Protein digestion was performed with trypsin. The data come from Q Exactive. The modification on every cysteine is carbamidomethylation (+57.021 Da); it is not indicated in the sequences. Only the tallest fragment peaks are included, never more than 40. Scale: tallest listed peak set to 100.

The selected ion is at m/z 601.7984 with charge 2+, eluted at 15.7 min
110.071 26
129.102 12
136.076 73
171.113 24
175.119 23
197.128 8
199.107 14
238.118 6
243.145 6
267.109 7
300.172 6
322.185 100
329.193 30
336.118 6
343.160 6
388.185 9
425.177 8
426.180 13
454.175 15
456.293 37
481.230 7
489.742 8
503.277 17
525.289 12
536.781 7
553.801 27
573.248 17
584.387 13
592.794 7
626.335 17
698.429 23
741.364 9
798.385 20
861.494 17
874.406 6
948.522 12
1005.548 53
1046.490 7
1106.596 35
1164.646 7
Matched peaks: y1 at 175.119; y3 at 329.193; y6^2+ at 322.185; y9^2+ at 489.742; b3 at 388.185; b8 at 874.406; y5-17 at 525.289; y6-17 at 626.335; y7-17 at 741.364; y8-17 at 798.385; y9-17^2+ at 481.230; a2 at 197.128; precursor-18^2+ at 592.794; int(YGD) at 336.118; imm Y at 136.076
Best match: Q(-17.03)LYGDTGRPGR, likely
Neutral mass: 1201.582 Da